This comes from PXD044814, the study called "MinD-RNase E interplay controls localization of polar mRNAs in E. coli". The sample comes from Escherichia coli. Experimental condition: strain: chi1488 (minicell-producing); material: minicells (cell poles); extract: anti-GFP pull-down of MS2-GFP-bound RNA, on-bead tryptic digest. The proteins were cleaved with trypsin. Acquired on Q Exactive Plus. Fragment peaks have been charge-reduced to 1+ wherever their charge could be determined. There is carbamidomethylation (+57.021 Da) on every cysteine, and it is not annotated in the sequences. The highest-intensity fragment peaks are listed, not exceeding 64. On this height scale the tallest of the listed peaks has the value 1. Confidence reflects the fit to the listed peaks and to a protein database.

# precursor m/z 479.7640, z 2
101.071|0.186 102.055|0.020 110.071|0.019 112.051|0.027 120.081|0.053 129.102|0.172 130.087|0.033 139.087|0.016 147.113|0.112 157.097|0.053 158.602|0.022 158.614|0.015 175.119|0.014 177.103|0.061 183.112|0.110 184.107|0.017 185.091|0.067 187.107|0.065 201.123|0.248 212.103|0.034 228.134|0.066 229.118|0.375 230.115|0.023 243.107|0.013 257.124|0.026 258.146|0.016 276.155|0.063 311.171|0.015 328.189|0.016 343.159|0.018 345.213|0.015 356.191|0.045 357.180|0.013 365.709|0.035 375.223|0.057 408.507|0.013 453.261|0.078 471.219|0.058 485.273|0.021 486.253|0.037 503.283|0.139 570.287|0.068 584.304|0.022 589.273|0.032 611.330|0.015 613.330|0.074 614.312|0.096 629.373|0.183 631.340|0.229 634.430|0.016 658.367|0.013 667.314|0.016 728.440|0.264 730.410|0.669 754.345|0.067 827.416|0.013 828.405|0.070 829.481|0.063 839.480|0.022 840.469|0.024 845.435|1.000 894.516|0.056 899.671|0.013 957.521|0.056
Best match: IDVQQVEK (prob. 0.99)
PTMs: none
Monoisotopic mass: 957.5131 Da
Error: +0.4 ppm
Backbone bonds with an ion: 7 of 7
Protein match: 4-hydroxy-3-methylbut-2-en-1-yl diphosphate synthase (flavodoxin) (ispG, P62622)
Residues the ladder does not order: none
Ion assignments: Q immonium at 101.071, E immonium at 102.055, y1-H2O at 129.102, y1-NH3 at 130.087, y1 at 147.113, a2 at 201.123, int(VQ) at 228.134, b2 at 229.118, int(QQ) at 257.124, y2-H2O at 258.146, y2 at 276.155, b3 at 328.189, int(DVQ) at 343.159, int(VQQ) at 356.191, int(QVE) at 357.180, y6^2 at 365.709, y3 at 375.223, int(DVQQ) at 471.219, y4-H2O at 485.273, y4-NH3 at 486.253, y4 at 503.283, b5 at 584.304, y5-H2O at 613.330, y5-NH3 at 614.312, y5 at 631.340, y6 at 730.410, y7-NH3 at 828.405, y7 at 845.435